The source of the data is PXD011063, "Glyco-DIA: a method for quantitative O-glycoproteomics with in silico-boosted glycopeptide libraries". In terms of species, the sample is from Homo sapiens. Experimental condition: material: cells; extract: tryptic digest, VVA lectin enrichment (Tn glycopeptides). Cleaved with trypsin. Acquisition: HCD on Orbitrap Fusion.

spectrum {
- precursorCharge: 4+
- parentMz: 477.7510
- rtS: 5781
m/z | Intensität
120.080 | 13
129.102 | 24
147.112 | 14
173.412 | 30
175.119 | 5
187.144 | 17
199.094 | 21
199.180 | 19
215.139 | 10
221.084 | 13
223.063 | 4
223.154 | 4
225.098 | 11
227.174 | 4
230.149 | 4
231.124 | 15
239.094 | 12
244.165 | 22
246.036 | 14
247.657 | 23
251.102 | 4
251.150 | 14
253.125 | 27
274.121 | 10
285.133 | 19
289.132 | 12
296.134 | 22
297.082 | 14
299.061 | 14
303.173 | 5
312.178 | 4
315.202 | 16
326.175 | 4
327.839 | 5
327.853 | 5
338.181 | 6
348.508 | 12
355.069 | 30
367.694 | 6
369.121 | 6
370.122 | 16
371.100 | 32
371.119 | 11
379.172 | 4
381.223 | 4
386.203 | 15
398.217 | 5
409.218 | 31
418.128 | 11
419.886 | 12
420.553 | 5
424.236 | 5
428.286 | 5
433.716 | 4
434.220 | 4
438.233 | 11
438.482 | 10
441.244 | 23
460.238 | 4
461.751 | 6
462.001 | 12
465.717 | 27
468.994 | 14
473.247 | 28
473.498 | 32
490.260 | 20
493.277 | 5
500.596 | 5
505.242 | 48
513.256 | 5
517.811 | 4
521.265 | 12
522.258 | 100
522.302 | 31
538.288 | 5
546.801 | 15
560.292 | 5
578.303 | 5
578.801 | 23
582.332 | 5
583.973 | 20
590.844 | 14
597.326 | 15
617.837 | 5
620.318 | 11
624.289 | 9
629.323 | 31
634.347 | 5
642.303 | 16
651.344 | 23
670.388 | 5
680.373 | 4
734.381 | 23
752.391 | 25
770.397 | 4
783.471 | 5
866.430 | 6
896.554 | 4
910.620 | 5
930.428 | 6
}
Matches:
1. ASHLLETLLC[Carbamidomethyl]KHPNM[Oxidation]K (99%)
Mods: carbamidomethylation on C10 and oxidation on M15
Error: -0.4 ppm
Bond coverage: 12 of 15
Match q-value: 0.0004
Residues whose order the peaks leave open: A1-S2, P13-M15
Interpreted peaks:
129.10 y1-H2O
147.11 y1
187.14 int TL-CO
199.18 int LL-CO
215.14 int TL
223.15 int HL-CO
225.10 int SH
227.17 int LL
230.15 y2-CH4SO
251.15 int HL
253.13 y4++
274.12 int LC[Carbamidomethyl]
289.13 int C[Carbamidomethyl]K
296.13 b3
326.18 b6++
338.18 int SHL
348.51 y8+++
367.69 b7-H2O++
381.22 a4
386.20 y9+++
409.22 b4
419.89 y10+++
424.24 b8-H2O++
433.72 y7-CH4SO++
434.22 y7-CH4SO++ 13C
438.23 y14++++
438.48 y14++++ 13C
441.24 y4-CH4SO
461.75 parent-CH4SO++++
462.00 parent-CH4SO++++ 13C
465.72 y7++
473.25 parent-H2O++++
473.50 parent-NH3++++
490.26 y8-CH4SO++
493.28 int HLLE
500.60 y12+++
505.24 y4
522.26 y8++
522.30 b5
538.29 y13+++
546.80 y9-CH4SO++
578.30 y5-CH4SO
578.80 y9++
583.97 y14+++
597.33 y10-CH4SO++
620.32 y10-H2O++
629.32 y10++
642.30 y5
651.34 b6
734.38 b7-H2O
752.39 b7
770.40 y6
866.43 y7-CH4SO
930.43 y7